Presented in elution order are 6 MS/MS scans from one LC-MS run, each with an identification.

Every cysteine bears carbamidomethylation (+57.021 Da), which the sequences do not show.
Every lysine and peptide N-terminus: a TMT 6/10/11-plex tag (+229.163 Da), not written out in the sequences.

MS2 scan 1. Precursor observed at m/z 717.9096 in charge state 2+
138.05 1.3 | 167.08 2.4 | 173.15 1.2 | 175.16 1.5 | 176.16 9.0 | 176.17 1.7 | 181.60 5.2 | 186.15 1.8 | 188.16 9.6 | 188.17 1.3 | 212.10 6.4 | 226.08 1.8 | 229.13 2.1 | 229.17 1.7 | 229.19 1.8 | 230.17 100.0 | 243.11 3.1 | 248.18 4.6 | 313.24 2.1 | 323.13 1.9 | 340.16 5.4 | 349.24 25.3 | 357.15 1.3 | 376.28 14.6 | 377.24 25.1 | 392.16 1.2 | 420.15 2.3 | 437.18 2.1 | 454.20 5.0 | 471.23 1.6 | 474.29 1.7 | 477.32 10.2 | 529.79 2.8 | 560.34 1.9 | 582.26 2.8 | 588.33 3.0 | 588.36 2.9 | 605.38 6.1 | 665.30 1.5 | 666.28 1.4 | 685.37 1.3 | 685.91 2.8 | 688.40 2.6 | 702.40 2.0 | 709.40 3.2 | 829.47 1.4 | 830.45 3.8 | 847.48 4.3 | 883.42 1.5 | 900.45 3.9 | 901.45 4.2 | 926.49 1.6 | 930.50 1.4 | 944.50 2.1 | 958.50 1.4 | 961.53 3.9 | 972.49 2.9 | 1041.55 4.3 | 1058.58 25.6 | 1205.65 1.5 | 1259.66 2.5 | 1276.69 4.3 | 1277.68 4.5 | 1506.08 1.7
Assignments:
mz,ion
230.17,tag ion
340.16,internal PNQ
349.24,a1
357.15,internal NQN
376.28,y1
377.24,b1
454.20,internal PNQN
474.29,b2
477.32,y2
529.79,y7²⁺
560.34,a3
582.26,internal PNQNQ
588.33,b3
588.36,y3-NH3
605.38,y3
702.40,y4-NH3
709.40,parent-NH3²⁺
829.47,y5-H2O
830.45,y5-NH3
847.48,y5
930.50,a6
944.50,y6-NH3
958.50,b6
961.53,y6
1041.55,y7-NH3
1058.58,y7
Possible sequences:
  FPNQNQTK (confidence 0.99)
Cleavages seen: 6 of 7; Species: Rattus norvegicus

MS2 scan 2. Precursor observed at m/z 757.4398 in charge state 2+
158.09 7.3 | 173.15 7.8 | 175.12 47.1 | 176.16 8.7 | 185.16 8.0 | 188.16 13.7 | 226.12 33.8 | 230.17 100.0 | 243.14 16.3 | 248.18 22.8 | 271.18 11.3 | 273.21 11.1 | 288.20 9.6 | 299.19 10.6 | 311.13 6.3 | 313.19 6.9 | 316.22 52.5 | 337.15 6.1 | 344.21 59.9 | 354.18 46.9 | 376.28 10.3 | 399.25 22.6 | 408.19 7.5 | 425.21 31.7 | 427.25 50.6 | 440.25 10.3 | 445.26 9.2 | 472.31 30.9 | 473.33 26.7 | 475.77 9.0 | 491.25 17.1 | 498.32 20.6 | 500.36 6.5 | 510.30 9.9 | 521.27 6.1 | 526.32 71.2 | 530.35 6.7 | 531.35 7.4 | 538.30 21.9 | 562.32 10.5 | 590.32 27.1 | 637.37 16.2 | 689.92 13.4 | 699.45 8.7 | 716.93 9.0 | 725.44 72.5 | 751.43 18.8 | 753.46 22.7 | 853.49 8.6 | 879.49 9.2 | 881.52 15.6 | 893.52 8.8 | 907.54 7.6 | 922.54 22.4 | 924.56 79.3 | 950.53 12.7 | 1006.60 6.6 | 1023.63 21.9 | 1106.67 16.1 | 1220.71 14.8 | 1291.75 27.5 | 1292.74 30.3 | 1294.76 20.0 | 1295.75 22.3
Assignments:
mz,ion
158.09,y1-NH3
175.12,y1
230.17,tag ion
271.18,y2-NH3
288.20,y2
313.19,internal QAL
316.22,a1
344.21,b1
354.18,internal PQQ
425.21,internal PQQA
427.25,b2-CH4SO
491.25,b2
500.36,y4
526.32,b3-CH4SO
538.30,internal PQQAL
562.32,a3
590.32,b3
637.37,internal PQQALV
699.45,y6
725.44,parent-CH4SO²⁺
751.43,b5-CH4SO
879.49,b6-CH4SO
907.54,y8-NH3
924.56,y8
950.53,b7-CH4SO
1006.60,y9-NH3
1023.63,y9
1106.67,y10-CH4SO
Possible sequences:
  NM(+15.99)VPQQALVIR (confidence 0.99)
Cleavages seen: 7 of 10

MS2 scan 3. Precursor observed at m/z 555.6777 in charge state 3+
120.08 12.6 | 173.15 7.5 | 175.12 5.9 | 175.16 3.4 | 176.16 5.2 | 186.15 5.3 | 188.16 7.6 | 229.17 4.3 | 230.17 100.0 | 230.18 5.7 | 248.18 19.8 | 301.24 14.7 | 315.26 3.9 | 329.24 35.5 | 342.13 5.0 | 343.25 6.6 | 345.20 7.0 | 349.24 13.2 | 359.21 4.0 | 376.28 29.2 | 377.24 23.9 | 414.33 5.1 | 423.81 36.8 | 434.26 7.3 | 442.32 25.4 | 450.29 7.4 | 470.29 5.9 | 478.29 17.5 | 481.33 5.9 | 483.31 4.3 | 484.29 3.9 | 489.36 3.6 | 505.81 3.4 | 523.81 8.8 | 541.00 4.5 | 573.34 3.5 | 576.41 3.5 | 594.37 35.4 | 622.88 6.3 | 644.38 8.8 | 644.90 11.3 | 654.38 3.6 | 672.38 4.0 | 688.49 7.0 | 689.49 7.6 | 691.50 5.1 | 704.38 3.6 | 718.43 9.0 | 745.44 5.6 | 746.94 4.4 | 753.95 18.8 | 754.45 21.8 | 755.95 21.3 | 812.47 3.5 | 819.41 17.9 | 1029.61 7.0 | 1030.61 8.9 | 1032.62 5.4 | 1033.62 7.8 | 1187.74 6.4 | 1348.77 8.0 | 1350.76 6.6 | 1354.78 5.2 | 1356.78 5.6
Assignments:
mz,ion
120.08,imm(F)
230.17,tag ion
342.13,internal PED
349.24,a1
376.28,y1
377.24,b1
423.81,y3²⁺
450.29,a2
478.29,b2
481.33,y4²⁺
594.37,y6²⁺
644.90,y7²⁺
704.38,b4
812.47,internal PEDLK
819.41,b5
1187.74,y6
Possible sequences:
  FTPEDLKK (confidence 0.99)
Cleavages seen: 5 of 7; Species: Rattus norvegicus

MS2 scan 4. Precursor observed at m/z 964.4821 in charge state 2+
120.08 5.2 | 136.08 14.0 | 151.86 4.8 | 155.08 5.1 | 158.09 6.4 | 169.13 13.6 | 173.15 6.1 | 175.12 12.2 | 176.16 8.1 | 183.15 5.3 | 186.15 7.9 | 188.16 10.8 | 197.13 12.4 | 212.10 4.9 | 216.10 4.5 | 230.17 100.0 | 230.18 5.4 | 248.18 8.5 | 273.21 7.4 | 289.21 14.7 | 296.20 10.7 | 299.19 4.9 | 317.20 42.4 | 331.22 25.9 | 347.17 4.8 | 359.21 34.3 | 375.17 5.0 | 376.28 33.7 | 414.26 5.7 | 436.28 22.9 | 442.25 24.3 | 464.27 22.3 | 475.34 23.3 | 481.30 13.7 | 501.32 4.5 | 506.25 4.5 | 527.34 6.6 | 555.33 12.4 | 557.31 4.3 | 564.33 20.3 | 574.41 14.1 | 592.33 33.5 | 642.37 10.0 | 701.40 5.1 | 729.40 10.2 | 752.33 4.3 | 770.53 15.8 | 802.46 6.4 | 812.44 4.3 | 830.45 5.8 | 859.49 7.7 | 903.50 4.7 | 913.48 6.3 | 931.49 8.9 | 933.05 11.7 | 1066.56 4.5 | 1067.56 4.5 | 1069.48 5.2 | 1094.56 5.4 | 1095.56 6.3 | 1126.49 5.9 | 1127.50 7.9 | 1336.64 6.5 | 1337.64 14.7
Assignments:
mz,ion
120.08,imm(F)
136.08,imm(Y)
158.09,y1-NH3
175.12,y1
212.10,internal GPG
230.17,tag ion
289.21,a1
317.20,b1
375.17,internal GPGY
436.28,a2
464.27,b2
564.33,a3
592.33,b3
752.33,y7
859.49,b6
1069.48,y10
1126.49,y11
1127.50,y11 isotope
1336.64,y13
Possible sequences:
  SFQPLGPGYGMSQSSR (confidence 0.90)
Cleavages seen: 7 of 15; Species: Rattus norvegicus

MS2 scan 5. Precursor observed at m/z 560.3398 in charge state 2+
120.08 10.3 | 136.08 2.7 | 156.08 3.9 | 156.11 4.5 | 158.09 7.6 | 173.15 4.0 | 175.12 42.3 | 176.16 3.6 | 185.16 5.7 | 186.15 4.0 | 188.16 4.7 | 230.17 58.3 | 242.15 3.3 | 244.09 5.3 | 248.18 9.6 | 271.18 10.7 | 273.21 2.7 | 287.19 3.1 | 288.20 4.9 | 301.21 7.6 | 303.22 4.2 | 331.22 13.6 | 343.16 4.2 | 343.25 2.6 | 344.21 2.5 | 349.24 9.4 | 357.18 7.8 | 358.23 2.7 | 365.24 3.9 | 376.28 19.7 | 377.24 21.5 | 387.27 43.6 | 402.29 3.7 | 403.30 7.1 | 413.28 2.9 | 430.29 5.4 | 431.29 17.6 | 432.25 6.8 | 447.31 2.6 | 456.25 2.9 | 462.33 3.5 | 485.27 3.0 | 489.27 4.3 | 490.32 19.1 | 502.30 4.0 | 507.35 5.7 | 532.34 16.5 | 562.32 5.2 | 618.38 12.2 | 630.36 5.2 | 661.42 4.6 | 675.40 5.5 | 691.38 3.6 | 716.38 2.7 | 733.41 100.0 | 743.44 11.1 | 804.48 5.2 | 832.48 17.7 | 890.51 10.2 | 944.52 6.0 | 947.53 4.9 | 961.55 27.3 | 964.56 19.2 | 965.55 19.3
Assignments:
mz,ion
120.08,imm(F)
158.09,y1-NH3
175.12,y1
230.17,tag ion
242.15,internal LQ
244.09,internal QD
271.18,y2-NH3
288.20,y2
343.16,internal QDV
349.24,a1
357.18,internal LQD
377.24,b1
387.27,y3
456.25,internal LQDV
462.33,a2
485.27,y4-NH3
490.32,b2
502.30,y4
618.38,b3
630.36,y5
716.38,b4-NH3
733.41,b4
743.44,y6
804.48,a5
832.48,b5
Possible sequences:
  FLQDVIR (confidence 0.99)
Cleavages seen: 6 of 6

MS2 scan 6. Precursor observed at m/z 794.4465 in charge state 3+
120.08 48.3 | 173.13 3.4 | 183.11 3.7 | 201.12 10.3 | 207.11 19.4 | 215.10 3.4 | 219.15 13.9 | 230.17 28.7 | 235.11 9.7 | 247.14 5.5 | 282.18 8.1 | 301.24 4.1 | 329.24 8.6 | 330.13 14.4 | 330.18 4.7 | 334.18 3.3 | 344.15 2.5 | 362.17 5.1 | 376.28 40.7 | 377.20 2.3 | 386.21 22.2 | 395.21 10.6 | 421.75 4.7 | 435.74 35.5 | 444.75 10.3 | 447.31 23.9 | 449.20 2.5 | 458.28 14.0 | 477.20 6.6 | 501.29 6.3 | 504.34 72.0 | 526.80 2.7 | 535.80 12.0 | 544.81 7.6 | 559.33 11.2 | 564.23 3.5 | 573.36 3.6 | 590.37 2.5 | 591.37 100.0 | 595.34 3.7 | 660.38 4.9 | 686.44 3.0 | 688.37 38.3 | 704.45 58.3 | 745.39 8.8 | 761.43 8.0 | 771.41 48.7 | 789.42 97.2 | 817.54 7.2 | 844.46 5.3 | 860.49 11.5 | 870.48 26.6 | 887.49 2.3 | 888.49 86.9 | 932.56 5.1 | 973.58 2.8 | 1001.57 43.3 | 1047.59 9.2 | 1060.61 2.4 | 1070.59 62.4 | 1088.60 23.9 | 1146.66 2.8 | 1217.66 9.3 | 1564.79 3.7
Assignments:
mz,ion
120.08,imm(F)
173.13,internal TV-CO
183.11,internal TV-H2O
201.12,internal TV
207.11,internal SF-CO
215.10,internal VD
219.15,internal FV-CO
230.17,tag ion
235.11,internal SF
247.14,internal FV
301.24,a1
329.24,b1
330.13,internal VDD
334.18,internal SFV
344.15,internal DDI
362.17,internal FVD
376.28,y1
447.31,y2
449.20,internal SFVD
458.28,b2
477.20,internal FVDD
504.34,y3
559.33,b3
573.36,y4-H2O
591.37,y4
660.38,a4
686.44,y5-H2O
688.37,b4
704.45,y5
761.43,a5
771.41,b5-H2O
789.42,b5
817.54,y6
860.49,a6
870.48,b6-H2O
888.49,b6
932.56,y7
973.58,a7
1001.57,b7
1047.59,y8
1060.61,a8
1070.59,b8-H2O
1088.60,b8
1146.66,y9
1217.66,b9-H2O
1564.79,b12
Possible sequences:
  VETETVLSFVDDIISGAK (confidence 0.99)
Cleavages seen: 17 of 17; Species: Rattus norvegicus

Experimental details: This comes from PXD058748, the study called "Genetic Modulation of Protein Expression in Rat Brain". Species sampled: Rattus norvegicus. Conditions of this sample: material: whole brain. Protein digestion was performed with trypsin. The peptide ions were fragmented by HCD; the mass spectrometer was Orbitrap Fusion.